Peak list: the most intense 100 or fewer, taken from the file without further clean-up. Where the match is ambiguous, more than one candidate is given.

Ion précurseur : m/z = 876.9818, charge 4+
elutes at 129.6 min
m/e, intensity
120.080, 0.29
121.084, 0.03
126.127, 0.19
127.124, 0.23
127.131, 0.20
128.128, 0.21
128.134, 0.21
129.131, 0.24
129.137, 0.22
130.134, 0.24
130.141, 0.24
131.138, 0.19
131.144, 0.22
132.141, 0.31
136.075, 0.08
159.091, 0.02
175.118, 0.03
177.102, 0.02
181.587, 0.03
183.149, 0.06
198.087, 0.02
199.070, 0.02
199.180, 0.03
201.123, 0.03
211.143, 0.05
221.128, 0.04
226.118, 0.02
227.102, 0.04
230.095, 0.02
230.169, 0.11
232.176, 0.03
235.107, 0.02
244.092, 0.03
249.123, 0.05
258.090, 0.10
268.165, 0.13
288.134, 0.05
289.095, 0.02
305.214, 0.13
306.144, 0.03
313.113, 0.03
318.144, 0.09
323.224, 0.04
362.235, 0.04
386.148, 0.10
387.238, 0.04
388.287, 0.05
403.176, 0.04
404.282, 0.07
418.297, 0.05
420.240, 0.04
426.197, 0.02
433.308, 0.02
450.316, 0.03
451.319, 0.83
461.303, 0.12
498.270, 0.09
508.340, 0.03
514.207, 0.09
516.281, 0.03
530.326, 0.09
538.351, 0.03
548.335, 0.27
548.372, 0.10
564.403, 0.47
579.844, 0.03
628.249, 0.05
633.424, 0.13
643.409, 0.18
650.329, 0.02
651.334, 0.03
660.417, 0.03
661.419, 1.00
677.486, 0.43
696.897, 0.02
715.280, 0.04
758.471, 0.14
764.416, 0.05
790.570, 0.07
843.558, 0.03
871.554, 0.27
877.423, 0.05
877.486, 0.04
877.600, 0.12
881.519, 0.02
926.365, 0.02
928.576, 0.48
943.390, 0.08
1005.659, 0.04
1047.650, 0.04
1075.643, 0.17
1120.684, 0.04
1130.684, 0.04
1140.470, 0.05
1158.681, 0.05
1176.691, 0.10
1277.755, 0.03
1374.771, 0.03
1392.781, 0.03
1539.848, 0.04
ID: (tmtpro)-GVSLPLGFTFSFPC(cam)QQNSLDQSILLK(tmtpro), 99%
Elemental formula: C148[13C]14H256N34[15N]4O45S; Theoretical neutral mass: 3503.8984 Da; Share of listed intensity explained: 83%; Bond coverage: 15 of 25; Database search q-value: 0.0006; Protein match: Hexokinase-2 (Hk2, O08528); Species: Mus musculus
Explained peaks: 451.319 y1, 564.403 y2, 677.486 y3, 790.570 y4, 1005.659 y6, 1120.684 y7, 362.235 b1, 461.303 b2, 548.335 b3, 661.419 b4, 758.471 b5, 871.554 b6, 928.576 b7, 1075.643 b8, 1176.691 b9, 530.326 b3-H2O, 643.409 b4-H2O, 1158.681 b9-H2O, 1392.781 b11-H2O, 1539.848 b12-H2O, 433.308 a2, 633.424 a4, 843.558 a6, 1047.650 a8, 183.149 int. LP-CO, 201.123 int. SL, 211.143 int. LP, 221.128 int. FT-CO, 230.095 int. PC(cam)-CO, 235.107 int. FS, 244.092 int. DQ, 249.123 int. FT, 258.090 int. PC(cam), 268.165 int. PLG, 288.134 int. GFT-H2O, 289.095 int. C(cam)Q, 306.144 int. GFT, 386.148 int. PC(cam)Q, 514.207 int. PC(cam)QQ, 516.281 int. PLGFT, 628.249 int. PC(cam)QQN, 715.280 int. PC(cam)QQNS, 120.080 immonium F, 305.214 intact tag, 126.127 reporter ion, 127.124 reporter ion, 127.131 reporter ion, 128.128 reporter ion, 128.134 reporter ion, 129.131 reporter ion, 129.137 reporter ion, 130.134 reporter ion, 130.141 reporter ion, 131.138 reporter ion, 131.144 reporter ion, 132.141 reporter ion, 121.084 immonium F 13C

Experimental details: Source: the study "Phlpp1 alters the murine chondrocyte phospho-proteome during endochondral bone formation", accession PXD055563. The sample under study is from Mus musculus. Experimental condition: material: chondrocytes; extract: total protein (unenriched); fraction: 11. Proteolysis: trypsin. Spectra were acquired on Orbitrap Fusion Lumos.